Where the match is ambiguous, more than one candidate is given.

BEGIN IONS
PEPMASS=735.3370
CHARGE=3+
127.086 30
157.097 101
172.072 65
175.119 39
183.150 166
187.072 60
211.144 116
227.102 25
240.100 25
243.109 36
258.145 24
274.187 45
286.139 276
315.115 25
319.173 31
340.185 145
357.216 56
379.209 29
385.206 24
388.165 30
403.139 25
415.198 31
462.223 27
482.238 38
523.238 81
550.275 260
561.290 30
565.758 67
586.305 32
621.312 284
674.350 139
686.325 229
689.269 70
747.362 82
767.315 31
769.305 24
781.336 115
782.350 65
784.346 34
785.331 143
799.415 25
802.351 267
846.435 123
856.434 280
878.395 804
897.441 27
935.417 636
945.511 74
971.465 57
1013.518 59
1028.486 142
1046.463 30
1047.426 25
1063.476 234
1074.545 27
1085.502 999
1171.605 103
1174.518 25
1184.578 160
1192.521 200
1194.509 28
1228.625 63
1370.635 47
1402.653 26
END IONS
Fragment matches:
- y1 +R, 175.119
- y3 +FG, 379.209
- y5 +GN, 550.275
- y6 +A, 621.312
- y7 +C(cam), 781.336
- y8 +P, 878.395
- y9 +G, 935.417
- y10 +Q, 1063.476
- y11 +E, 1192.521
- y13 +PI, 1402.653
- b4, 415.198
- b6 +C(cam)N, 689.269
- b7 +L, 802.351
- y11-H2O, 1174.518
- b7-H2O, 784.346
- b7-NH3, 785.331
- internal GN, 172.072
- internal LP-CO, 183.150
- internal LP, 211.144
- internal NQ, 243.109
- internal GPC(cam), 315.115
- internal PIE, 340.185
- internal C(cam)NL, 388.165
- internal NQC(cam), 403.139
Candidate peptides: {"TANQC(cam)NLPIEQGPC(cam)AGNFGR": "near certain"}
PTMs: carbamidomethylation on C5 and carbamidomethylation on C14; Molecular formula: C90H142N30O31S2; Calculated monoisotopic mass: 2202.9899 Da; Precursor error: -0.3 ppm; Matched intensity: 50%; Bond coverage: 12 of 19

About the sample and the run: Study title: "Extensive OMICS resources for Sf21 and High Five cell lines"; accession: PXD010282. Species listed for the study: Spodoptera frugiperda and Trichoplusia ni. Proteins were digested with trypsin. Fragment m/z values are singly charged equivalents where a charge could be assigned, and as recorded otherwise.